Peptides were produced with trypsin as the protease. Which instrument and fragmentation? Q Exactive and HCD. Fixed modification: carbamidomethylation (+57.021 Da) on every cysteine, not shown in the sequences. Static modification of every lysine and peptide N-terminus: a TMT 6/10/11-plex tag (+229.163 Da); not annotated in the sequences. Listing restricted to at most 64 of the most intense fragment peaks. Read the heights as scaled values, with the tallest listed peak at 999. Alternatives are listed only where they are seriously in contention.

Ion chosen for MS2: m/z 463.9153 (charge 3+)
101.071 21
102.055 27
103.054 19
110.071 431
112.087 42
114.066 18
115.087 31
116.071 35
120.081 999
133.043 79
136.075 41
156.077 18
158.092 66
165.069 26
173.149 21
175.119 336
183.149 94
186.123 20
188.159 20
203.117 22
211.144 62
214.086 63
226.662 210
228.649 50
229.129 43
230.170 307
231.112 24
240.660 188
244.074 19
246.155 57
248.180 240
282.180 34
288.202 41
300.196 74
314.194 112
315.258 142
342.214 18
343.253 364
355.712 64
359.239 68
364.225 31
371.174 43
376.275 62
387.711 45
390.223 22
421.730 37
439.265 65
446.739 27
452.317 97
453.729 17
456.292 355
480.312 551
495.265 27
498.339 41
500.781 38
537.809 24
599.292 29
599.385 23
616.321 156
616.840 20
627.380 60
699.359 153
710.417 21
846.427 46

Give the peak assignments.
{"y1 +R": 175.119, "y2 +A": 246.155, "y3 +L": 359.239, "y4 +P": 456.292, "y4^2": 228.649, "y5 +C": 616.321, "b1 +I": 343.253, "b2 +H": 480.312, "b2^2": 240.660, "b3 +F": 627.380, "b3^2": 314.194, "b4^2 +M[+15.9949]": 387.711, "y1-17": 158.092, "y2-17": 229.129, "y3-17": 342.214, "y4-17": 439.265, "y5-17": 599.292, "y6-64": 699.359, "y7-64": 846.427, "b4-64": 710.417, "a1": 315.258, "a2": 452.317, "a3": 599.385, "internal-PL-28": 183.149, "internal-PL": 211.144, "internal-PLA": 282.180, "internal-CPL": 371.174, "Imm-H": 110.071, "Imm-R-17": 112.087, "Imm-F": 120.081, "Imm-C(cam)": 133.043, "intact tag": 230.170}

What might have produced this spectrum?
IHFM[+15.9949]CPLAR [99%]

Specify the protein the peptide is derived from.
Testis-expressed protein 264 homolog (Tex264, E9Q137), residues 178 to 186.